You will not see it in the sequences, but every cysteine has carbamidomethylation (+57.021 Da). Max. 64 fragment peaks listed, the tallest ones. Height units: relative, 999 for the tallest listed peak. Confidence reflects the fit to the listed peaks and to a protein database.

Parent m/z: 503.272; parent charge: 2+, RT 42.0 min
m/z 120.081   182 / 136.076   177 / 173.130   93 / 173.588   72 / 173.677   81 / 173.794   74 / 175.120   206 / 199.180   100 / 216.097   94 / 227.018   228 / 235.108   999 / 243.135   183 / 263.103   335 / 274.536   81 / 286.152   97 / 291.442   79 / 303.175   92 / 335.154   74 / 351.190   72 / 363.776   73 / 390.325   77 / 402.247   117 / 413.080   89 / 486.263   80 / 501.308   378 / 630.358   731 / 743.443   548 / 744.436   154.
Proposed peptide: DFLEVVQR
Estimated confidence: 99%
Other possibilities: none found
Chemical formula: C45H72N12O14; Intensity explained: 63%; Bonds covered: 5 of 7; Source protein: Lysine-specific demethylase RSBN1L (RSBN1L, Q6PCB5); Protein positions: 615-622; Protein's organism: Homo sapiens; Observed mass: 1004.529 Da; Residues the ladder does not order: D1-F2, E4-V5
Assignments:
ion	m/z
y1	175.12
y2	303.18
y3	402.25
y5	630.36
y6	743.44
b2	263.10
y2-NH3	286.15
a2	235.11
int. LE	243.14
immonium F	120.08

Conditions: The sample originates from Homo sapiens. Experimental condition: strain: HEK 293T; material: cells; extract: anti-Flag immunoprecipitate. The proteins underwent trypsin digestion. MS/MS on Orbitrap Exploris 480, fragmentation by HCD.